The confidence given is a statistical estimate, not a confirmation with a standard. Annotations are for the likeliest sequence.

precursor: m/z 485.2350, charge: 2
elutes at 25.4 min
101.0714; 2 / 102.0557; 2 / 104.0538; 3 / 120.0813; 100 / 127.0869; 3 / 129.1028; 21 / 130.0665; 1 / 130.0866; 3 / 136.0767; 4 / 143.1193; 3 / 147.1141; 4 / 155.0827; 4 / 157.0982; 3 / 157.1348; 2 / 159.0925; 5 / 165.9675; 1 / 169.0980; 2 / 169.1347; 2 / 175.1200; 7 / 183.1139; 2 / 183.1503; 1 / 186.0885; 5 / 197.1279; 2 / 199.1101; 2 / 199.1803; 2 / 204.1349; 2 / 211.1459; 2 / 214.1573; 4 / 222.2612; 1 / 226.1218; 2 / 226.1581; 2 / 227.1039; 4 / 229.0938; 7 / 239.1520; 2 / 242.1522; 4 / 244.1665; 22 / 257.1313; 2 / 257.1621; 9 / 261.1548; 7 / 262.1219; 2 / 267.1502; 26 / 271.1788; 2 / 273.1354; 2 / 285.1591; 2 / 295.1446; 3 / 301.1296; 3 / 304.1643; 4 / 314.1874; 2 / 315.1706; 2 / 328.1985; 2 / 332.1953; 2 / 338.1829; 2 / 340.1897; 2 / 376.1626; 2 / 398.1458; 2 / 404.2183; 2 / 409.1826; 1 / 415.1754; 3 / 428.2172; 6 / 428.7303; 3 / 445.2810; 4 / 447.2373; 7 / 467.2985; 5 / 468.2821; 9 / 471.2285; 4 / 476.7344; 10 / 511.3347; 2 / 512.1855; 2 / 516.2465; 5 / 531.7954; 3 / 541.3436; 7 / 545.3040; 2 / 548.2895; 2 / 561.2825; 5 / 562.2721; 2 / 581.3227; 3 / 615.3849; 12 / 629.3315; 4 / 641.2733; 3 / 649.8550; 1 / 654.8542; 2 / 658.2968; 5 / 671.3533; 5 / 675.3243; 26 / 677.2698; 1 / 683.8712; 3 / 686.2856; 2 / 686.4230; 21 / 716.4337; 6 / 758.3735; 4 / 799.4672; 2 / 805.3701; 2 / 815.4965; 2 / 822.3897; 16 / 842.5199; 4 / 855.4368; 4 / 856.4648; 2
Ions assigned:
147.1141: y(1) +K
261.1548: y(2) +N
447.2373: y(3) +W
561.2825: y(4) +N
675.3243: y(5) +N
822.3897: y(6) +F
295.1446: b(2) +FF
409.1826: b(3) +N
129.1028: y(1)-H2O
130.0866: y(1)-NH3
658.2968: y(5)-NH3
805.3701: y(6)-NH3
267.1502: a(2)
229.0938: internal NN
262.1219: internal FN
273.1354: internal NW-CO
301.1296: internal NW
376.1626: internal FNN
415.1754: internal NNW
120.0813: imm F
159.0925: imm W
Possible identities:
* FFNNWNK, secure, 99%
Modifications: none | Elemental formula: C47H60N12O11 | Calculated mass: 968.4505 Da | Explained intensity: 48% | Bonds covered: 6 of 6 | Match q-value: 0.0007 | Protein: Small conductance mechanosensitive channel (SAMN02745219_00809, A0A1M6D398) | Location: 53-59 | Precursor neutral mass: 968.455 Da | Order not shown by the fragments: none

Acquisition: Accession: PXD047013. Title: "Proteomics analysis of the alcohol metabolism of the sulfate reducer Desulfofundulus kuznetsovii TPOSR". The biological material was derived from Desulfofundulus sp. TPOSR. Conditions of this sample: strain: TPOSR (DSM 110707); genome: GCF_011393055.1; material: cells; treatment: lactate (20 mM) as electron donor; time: mid-exponential phase. Enzyme: trypsin. Instrument used: Orbitrap Exploris 480. Fragmentation used: HCD.